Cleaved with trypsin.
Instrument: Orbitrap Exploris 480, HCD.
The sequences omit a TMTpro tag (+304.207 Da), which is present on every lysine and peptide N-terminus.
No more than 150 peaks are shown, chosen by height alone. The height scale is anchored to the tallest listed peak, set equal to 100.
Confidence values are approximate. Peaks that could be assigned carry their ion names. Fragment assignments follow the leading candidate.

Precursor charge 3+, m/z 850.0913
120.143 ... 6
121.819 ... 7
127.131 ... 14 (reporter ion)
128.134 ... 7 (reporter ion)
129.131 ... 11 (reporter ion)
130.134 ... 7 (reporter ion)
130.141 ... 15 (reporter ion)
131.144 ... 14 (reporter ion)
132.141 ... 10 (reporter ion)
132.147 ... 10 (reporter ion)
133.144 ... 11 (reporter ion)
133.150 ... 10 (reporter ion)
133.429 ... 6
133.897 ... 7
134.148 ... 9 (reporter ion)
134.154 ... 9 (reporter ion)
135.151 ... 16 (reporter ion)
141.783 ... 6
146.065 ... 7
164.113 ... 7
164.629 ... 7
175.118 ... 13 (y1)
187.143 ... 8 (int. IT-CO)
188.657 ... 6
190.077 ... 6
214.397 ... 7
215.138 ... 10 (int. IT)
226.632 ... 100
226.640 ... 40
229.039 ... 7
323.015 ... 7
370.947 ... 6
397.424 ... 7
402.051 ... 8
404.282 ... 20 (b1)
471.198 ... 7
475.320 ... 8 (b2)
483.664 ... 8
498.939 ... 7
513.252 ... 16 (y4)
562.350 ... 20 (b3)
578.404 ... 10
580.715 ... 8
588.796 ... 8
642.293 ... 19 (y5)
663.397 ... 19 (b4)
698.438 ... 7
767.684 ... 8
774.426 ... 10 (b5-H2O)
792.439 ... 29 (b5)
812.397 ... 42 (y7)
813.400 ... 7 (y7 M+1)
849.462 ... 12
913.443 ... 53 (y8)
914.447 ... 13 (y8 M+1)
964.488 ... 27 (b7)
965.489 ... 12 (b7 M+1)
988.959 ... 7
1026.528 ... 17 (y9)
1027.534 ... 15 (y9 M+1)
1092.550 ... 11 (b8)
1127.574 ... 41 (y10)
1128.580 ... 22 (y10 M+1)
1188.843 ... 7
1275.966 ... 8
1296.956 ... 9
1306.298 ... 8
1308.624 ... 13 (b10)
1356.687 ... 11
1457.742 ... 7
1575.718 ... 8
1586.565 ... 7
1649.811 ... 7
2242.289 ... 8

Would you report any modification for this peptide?
Nope.

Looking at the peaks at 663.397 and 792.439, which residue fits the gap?
Gap: 129.042 | Match: glutamate (E) | Residue mass: 129.043

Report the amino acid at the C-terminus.
Arginine, written R.

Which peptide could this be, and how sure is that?
1. VASTEGDQTDITLTGLESNHR 90%

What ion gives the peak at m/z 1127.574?
m/z 1127.574 corresponds to y10, i.e. the last 10 residues (TLTGLESNHR), charge 1+.

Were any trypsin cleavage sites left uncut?
Zero.

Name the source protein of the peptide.
Tenascin XB (Tnxb, A0A5F8MPH8), residues 2243 to 2263.

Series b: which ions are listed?
b1, b2, b3, b4, b5, b7, b8 and b10.